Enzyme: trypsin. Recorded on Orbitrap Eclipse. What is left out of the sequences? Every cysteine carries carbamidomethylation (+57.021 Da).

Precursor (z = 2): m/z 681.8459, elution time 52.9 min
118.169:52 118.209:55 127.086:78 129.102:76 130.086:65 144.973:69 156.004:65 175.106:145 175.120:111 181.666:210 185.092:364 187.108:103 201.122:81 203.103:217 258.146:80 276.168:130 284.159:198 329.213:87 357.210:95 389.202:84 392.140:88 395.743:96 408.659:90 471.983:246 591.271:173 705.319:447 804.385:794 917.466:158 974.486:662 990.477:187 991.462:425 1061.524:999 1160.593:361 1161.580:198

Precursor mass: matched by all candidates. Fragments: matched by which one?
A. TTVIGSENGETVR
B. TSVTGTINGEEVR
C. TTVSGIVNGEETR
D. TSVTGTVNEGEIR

Selected: C, TTVSGIVNGEETR. b and y ions matched to peaks: 5 for A, 4 for B, 11 for C and 4 for D.

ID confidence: very high, 99%
Peak identities: 175.120: y1; 276.168: y2; 591.271: y5; 705.319: y6; 804.385: y7; 917.466: y8; 974.486: y9; 1061.524: y10; 1160.593: y11; 203.103: b2; 389.202: b4; 185.092: b2-H2O; 284.159: b3-H2O; 175.106: a2; 187.108: internal VS; 201.122: internal TV; 258.146: internal SGI